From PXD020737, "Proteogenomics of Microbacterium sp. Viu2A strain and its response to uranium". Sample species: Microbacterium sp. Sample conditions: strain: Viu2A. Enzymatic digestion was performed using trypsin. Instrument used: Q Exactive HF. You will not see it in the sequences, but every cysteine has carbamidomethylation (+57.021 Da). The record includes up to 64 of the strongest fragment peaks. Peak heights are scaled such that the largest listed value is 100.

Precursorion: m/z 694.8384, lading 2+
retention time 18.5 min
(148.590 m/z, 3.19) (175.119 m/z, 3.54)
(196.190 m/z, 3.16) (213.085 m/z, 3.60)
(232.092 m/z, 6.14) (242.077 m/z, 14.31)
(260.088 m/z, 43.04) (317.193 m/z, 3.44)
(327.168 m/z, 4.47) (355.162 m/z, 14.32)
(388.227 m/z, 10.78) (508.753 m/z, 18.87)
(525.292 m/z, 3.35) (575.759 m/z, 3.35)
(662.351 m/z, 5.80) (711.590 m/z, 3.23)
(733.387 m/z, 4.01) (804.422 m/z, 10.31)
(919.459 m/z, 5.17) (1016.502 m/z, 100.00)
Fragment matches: y1 at 175.12 | y3 at 317.19 | y4 at 388.23 | y5 at 525.29 | y6 at 662.35 | y7 at 733.39 | y8 at 804.42 | y9 at 919.46 | y10 at 1016.50 | y10^2+ at 508.75 | b3 at 260.09 | b3-18 at 242.08 | b4-18 at 355.16 | a3 at 232.09 | internal PD at 213.09
Plausible peptides:
#1 DGSIPDAAHHAAAR	99%
Mods: none
Formula: C57H89N21O20
Calculated monoisotopic mass: 1387.6593 Da
Intensity explained: 93%